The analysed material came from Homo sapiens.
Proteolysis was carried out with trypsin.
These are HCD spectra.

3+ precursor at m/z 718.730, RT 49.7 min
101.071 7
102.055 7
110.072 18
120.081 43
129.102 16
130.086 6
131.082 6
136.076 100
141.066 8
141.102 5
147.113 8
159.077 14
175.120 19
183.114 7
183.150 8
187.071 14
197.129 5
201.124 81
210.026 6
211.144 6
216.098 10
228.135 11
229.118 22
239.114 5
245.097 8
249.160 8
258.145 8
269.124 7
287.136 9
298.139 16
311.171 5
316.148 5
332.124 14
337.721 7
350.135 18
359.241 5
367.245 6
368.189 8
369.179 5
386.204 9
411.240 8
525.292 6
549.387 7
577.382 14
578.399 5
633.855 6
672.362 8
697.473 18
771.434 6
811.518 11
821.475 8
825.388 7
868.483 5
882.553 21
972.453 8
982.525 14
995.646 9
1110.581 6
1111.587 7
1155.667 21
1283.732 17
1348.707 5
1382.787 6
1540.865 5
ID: DLSAGAVSAVQC[+57.0215]IANPIKLAR, 0.99
Modified residues: carbamidomethylation on C12 | Chemical formula: C92H160N28O29S | Protein match: Isoaspartyl peptidase/L-asparaginase (ASRGL1, Q7L266)
Explained peaks:
201.124: a2
229.118: b2
1155.667: y10
882.553: y8
175.120: y1
697.473: y6
1283.732: y11
298.139: b3-H2O
228.135: int GAV
811.518: y7
216.098: int SAG
287.136: int SAGA
995.646: y9
386.204: int SAVQ
258.145: int AVS
101.071: imm Q
1382.787: y12
633.855: y11-NH3++
359.241: y3
369.179: b4-H2O
316.148: b3
1540.865: y14